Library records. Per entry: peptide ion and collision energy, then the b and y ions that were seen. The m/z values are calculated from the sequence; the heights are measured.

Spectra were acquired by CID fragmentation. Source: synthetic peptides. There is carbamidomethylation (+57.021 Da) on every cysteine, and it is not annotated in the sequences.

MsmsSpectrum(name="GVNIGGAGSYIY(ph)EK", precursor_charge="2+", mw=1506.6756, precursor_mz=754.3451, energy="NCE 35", Mz=np.array([271.140, 276.155, 384.224, 441.246, 470.197, 498.267, 505.715, 519.185, 534.226, 562.737, 569.304, 619.279, 626.326, 632.269, 676.300, 713.358, 725.834, 795.332, 876.421, 882.365, 939.386, 989.505, 1010.423, 1067.444, 1124.466, 1232.535, 1237.550, 1351.593, 1361.577]), abundance=np.array([11, 3, 12, 7, 2, 3, 2, 44, 4, 3, 14, 8, 8, 16, 33, 7, 5, 13, 6, 17, 55, 23, 14, 39, 100, 8, 15, 1, 5]), assignment=["b3", "y2", "b4", "b5", "y7^2", "b6", "y8^2", "y3", "y9^2", "y10^2", "b7", "y11^2", "b8", "y4", "y12^2", "b9", "y13^2", "y5", "b10", "y6", "y7", "b11", "y8", "y9", "y10", "b12", "y11", "y12", "b13"])

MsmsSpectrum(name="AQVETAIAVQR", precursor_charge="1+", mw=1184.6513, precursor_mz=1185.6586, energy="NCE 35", Mz=np.array([402.246, 428.214, 473.283, 529.262, 586.367, 600.299, 657.404, 713.383, 758.452, 784.420, 883.488, 986.563, 1011.547]), abundance=np.array([6, 2, 7, 4, 6, 10, 100, 12, 2, 31, 14, 2, 4]), assignment=["y3", "b4", "y4", "b5", "y5", "b6", "y6", "b7", "y7", "b8", "b9", "y9", "b10"])

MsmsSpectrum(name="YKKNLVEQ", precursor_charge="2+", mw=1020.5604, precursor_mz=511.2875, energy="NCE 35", Mz=np.array([147.076, 276.119, 292.166, 324.197, 365.708, 373.732, 375.187, 420.261, 429.756, 438.253, 488.271, 534.303, 602.314, 647.388, 730.409, 746.456, 858.504, 875.499]), abundance=np.array([8, 12, 24, 2, 5, 8, 9, 14, 33, 36, 12, 7, 9, 27, 100, 84, 13, 84]), assignment=["y1", "y2", "b2", "b5^2", "y6^2", "b6^2", "y3", "b3", "y7^2", "b7^2", "y4", "b4", "y5", "b5", "y6", "b6", "y7", "b7"])

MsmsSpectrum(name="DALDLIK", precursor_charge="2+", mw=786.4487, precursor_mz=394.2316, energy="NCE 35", Mz=np.array([147.113, 187.071, 260.197, 300.155, 301.200, 336.718, 373.281, 415.182, 488.308, 528.266, 601.392, 641.350, 672.429]), abundance=np.array([12, 21, 6, 6, 2, 6, 8, 3, 43, 6, 100, 10, 4]), assignment=["y1", "b2", "y2", "b3", "y5^2", "y6^2", "y3", "b4", "y4", "b5", "y5", "b6", "y6"])

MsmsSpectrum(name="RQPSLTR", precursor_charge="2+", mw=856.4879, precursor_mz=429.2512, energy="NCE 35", Mz=np.array([175.119, 235.130, 276.167, 285.167, 291.672, 342.195, 351.201, 382.220, 389.251, 469.252, 476.283, 573.336, 582.336, 683.383, 701.394]), abundance=np.array([19, 4, 6, 9, 2, 7, 100, 10, 11, 9, 5, 26, 15, 17, 20]), assignment=["y1", "b4^2", "y2", "b2", "b5^2", "b6^2", "y6^2", "b3", "y3", "b4", "y4", "y5", "b5", "b6", "y6"])

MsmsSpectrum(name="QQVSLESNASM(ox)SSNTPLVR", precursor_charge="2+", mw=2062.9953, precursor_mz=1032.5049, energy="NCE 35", Mz=np.array([356.193, 484.324, 510.761, 554.277, 556.309, 585.372, 685.352, 690.333, 699.415, 754.854, 772.384, 786.447, 811.396, 854.912, 873.479, 886.427, 904.446, 957.464, 968.476, 1020.514, 1044.496, 1107.546, 1178.583, 1191.531, 1278.563, 1292.626, 1365.595, 1379.658, 1479.638, 1508.701, 1580.686, 1621.785, 1708.817, 1790.823, 1807.885, 1889.891]), abundance=np.array([2, 81, 2, 4, 2, 24, 7, 6, 15, 2, 7, 30, 6, 17, 56, 15, 7, 26, 100, 28, 2, 67, 44, 11, 4, 39, 4, 70, 9, 50, 30, 9, 26, 4, 9, 20]), assignment=["b3", "y4", "y9^2", "y10^2", "b5", "y5", "b6", "y13^2", "y6", "y14^2", "b7", "y7", "y15^2", "y16^2", "y8", "b8", "y17^2", "b9", "y18^2", "y9", "b10", "y10", "y11", "b11", "b12", "y12", "b13", "y13", "b14", "y14", "b15", "y15", "y16", "b17", "y17", "b18"])

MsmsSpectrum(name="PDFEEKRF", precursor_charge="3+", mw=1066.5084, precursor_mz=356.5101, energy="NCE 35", Mz=np.array([166.086, 213.087, 225.645, 290.166, 322.187, 360.155, 428.222, 450.282, 451.722, 485.735, 489.198, 579.325, 618.241, 708.367]), abundance=np.array([8, 18, 8, 55, 10, 6, 58, 9, 7, 100, 36, 5, 2, 4]), assignment=["y1", "b2", "y3^2", "y4^2", "y2", "b3", "y6^2", "y3", "b7^2", "y7^2", "b4", "y4", "b5", "y5"])

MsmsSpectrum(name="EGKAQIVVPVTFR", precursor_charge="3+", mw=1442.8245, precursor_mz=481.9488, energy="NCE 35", Mz=np.array([310.182, 315.166, 322.187, 359.716, 363.711, 409.250, 413.245, 423.235, 461.771, 511.306, 522.303, 619.356, 627.346, 718.425, 726.414, 817.493, 825.483]), abundance=np.array([100, 3, 1, 16, 16, 2, 45, 5, 2, 4, 3, 97, 3, 13, 10, 1, 14]), assignment=["y5^2", "b3", "y2", "y6^2", "b7^2", "y7^2", "b8^2", "y3", "b9^2", "b10^2", "y4", "y5", "b6", "y6", "b7", "y7", "b8"])

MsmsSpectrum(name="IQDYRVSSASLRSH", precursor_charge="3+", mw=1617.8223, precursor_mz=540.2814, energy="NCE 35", Mz=np.array([242.150, 243.109, 300.167, 335.685, 338.674, 357.177, 379.201, 388.208, 399.210, 422.717, 431.725, 475.241, 510.759, 512.294, 550.302, 554.275, 599.326, 631.834, 670.363, 676.341, 689.347, 732.384, 753.376, 757.395, 775.410, 844.427, 862.442, 949.474, 1020.511]), abundance=np.array([9, 2, 3, 3, 1, 4, 3, 1, 4, 3, 4, 1, 2, 7, 2, 1, 15, 27, 5, 2, 100, 11, 33, 6, 1, 2, 2, 1, 1]), assignment=["b2", "y2", "y5^2", "y6^2", "b5^2", "b3", "y7^2", "b6^2", "y3", "y8^2", "b7^2", "b8^2", "b9^2", "y4", "y10^2", "b10^2", "y5", "y11^2", "y6", "b5", "y12^2", "b13^2", "y13^2", "y7", "b6", "y8", "b7", "b8", "b9"])

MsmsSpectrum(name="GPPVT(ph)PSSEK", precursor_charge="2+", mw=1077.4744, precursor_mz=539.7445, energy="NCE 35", Mz=np.array([155.081, 252.134, 276.155, 351.203, 363.187, 364.647, 414.181, 450.219, 462.707, 511.234, 532.217, 547.272, 716.302, 728.286, 827.355, 924.407, 932.376]), abundance=np.array([6, 9, 2, 14, 16, 3, 5, 5, 52, 17, 1, 41, 6, 25, 15, 100, 4]), assignment=["b2", "b3", "y2", "b4", "y3", "y6^2", "y7^2", "y4", "y8^2", "y9^2", "b5", "y5", "b7", "y6", "y7", "y8", "b9"])

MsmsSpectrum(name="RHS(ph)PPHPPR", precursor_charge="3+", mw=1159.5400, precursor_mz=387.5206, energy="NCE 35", Mz=np.array([136.589, 147.587, 175.119, 185.116, 231.086, 253.645, 272.172, 279.613, 294.167, 302.172, 350.698, 369.224, 396.669, 434.197, 445.195, 461.166, 493.721, 502.727, 506.283, 603.336, 700.389]), abundance=np.array([1, 2, 11, 5, 3, 32, 4, 2, 21, 7, 100, 80, 3, 14, 2, 3, 2, 5, 10, 3, 2]), assignment=["y2^2", "b2^2", "y1", "y3^2", "b3^2", "y4^2", "y2", "b4^2", "b2", "y5^2", "y6^2", "y3", "b6^2", "y7^2", "b7^2", "b3", "b8^2", "y8^2", "y4", "y5", "y6"])